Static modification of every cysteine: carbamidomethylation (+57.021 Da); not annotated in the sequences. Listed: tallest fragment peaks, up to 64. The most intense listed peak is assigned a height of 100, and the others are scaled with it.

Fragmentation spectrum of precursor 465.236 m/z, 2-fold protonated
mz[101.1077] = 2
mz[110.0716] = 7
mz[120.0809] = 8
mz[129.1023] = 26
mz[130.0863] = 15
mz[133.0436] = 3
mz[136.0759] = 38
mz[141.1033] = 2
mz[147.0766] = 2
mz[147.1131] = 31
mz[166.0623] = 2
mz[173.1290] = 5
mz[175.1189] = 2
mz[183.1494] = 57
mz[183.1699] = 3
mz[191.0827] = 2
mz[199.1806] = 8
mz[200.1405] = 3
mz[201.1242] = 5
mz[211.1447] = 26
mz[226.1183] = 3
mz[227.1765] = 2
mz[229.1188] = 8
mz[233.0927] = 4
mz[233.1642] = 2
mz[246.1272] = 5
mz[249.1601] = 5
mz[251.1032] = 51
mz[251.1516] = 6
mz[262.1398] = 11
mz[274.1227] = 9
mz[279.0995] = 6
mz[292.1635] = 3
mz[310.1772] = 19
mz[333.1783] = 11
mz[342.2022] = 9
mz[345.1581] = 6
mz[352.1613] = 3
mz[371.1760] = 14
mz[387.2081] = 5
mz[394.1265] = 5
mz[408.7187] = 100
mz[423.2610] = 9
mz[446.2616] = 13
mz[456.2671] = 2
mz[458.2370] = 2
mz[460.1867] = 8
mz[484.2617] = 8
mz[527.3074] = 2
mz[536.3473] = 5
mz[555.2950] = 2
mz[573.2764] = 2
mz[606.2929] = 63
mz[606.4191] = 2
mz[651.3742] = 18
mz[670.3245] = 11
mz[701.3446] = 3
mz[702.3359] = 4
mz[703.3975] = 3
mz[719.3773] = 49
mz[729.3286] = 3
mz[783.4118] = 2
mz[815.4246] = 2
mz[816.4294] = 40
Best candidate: DYDILYK 98%
Mods: none | Theoretical neutral mass: 928.4542 Da | Intensity explained: 30% | Backbone bonds with an ion: 5 of 6 | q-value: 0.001
Annotated peaks:
251.1032,a2
136.0759,imm(Y)
147.1131,y1
129.1023,y1-18
310.1772,y2
651.3742,y5
130.0863,y1-17
423.2610,y3
342.2022,int DIL
279.0995,b2
536.3473,y4
394.1265,b3
101.1077,imm(K)
Looks chimeric with: LPICLADK (2+, m/z 465.26): b2 211.1447, y2 262.1398, y3 333.1783, y4 446.2616, b4 484.2617, y5 606.2929, y6 719.3773, b7 783.4118, y7 816.4294

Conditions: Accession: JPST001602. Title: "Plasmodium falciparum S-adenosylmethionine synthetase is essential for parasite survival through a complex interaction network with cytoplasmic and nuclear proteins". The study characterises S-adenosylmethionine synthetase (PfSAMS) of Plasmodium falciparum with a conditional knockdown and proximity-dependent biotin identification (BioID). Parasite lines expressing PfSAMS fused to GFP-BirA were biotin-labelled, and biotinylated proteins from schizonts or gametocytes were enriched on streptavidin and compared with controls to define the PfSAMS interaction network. Experimental condition: organism: Plasmodium falciparum; strain: NF54; extract: streptavidin pull-down of biotinylated proteins; method: nanoLC-MS/MS Orbitrap Exploris 480 DDA positive mode. enzyme=trypsin. Fragmentation method: HCD.